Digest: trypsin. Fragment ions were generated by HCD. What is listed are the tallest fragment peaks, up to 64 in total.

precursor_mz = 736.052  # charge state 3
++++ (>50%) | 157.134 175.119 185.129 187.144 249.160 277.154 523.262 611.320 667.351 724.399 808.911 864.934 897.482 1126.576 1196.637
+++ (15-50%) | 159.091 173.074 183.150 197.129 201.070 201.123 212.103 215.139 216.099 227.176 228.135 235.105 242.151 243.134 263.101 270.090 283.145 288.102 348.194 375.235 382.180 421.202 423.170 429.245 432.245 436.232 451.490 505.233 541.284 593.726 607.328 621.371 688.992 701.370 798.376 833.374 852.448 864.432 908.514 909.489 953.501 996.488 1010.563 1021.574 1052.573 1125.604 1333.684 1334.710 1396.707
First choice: AIYLEPWHADIFEFVSLR
Est. probability: 99%
Modifications: none | Share of listed intensity explained: 36% | Backbone bonds with an ion: 11 of 17 | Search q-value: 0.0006 | Residues whose order the peaks leave open: A1-I2, L4-E5, P6-W7, F12-E13, F14-V15, S16-L17
Annotated peaks: a2 157.134, imm(W) 159.091, y1 175.119, b2 185.129, b3 348.194, y3 375.235, PWH internal 421.202, DIFE internal 505.233, b9++ 541.284, y5 621.371, y11++ 667.351, y13++ 808.911, y14-H2O++ 864.432, y14-NH3++ 864.934, y7 897.482, y8 1010.563, y9 1125.604, y10 1196.637, y11 1333.684